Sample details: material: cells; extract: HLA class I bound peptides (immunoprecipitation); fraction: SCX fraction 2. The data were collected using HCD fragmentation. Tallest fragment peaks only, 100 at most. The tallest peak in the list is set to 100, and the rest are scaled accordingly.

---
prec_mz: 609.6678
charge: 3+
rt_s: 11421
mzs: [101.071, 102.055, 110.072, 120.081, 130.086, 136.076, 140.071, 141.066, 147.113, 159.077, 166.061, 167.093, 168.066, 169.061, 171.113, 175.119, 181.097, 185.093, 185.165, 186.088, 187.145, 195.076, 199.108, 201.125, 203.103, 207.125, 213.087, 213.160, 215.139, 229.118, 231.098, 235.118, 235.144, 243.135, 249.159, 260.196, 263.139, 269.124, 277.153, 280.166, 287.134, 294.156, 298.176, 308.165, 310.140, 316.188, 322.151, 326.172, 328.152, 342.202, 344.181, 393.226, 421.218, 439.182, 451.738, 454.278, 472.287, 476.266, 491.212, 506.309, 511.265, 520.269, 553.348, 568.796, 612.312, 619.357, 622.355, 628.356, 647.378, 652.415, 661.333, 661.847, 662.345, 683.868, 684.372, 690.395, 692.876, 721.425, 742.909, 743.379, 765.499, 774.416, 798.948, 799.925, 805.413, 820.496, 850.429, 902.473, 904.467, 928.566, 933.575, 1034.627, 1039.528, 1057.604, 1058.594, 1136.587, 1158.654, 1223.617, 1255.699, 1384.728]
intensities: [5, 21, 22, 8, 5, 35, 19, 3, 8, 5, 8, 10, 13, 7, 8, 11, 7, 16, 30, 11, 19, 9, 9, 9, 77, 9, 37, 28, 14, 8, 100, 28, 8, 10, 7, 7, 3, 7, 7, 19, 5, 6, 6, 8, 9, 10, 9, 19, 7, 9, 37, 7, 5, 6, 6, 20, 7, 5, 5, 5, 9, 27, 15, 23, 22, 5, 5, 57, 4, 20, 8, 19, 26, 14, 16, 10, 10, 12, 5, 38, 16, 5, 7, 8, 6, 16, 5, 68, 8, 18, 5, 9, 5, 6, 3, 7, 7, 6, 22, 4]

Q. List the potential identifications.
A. {"TELVEPTEYLVVHLKG": "99%"}

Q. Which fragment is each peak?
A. y4 at 454.278 | y5 at 553.348 | y6 at 652.415 | y7 at 765.499 | y8 at 928.566 | y9 at 1057.604 | y10 at 1158.654 | y11 at 1255.699 | y11(2+) at 628.356 | y12(2+) at 692.876 | y14(2+) at 798.948 | b2 at 231.098 | b3 at 344.181 | y11-18(2+) at 619.357 | y12-18(2+) at 683.868 | y12-17(2+) at 684.372 | b2-18 at 213.087 | b3-18 at 326.172 | a2 at 203.103 | a3 at 316.188 | internal-PT-28 at 171.113 | internal-PT-18 at 181.097 | internal-LV-28 at 185.165 | internal-PT at 199.108 | internal-VE-28 at 201.125 | internal-LV at 213.160 | internal-EL-28 at 215.139 | internal-VE at 229.118 | internal-EL at 243.135 | internal-YL-28 at 249.159 | internal-YL at 277.153 | internal-EPT-18 at 310.140 | internal-EPT at 328.152 | internal-ELV at 342.202 | internal-PTEY at 491.212 | imm. E at 102.055 | imm. H at 110.072 | imm. Y at 136.076

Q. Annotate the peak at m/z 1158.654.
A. At m/z 1158.654 the ion is y10, which denotes the last 10 residues (TEYLVVHLKG), charge 1+.

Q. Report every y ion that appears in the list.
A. y4, y5, y6, y7, y8, y9, y10, y11, y12 and y14.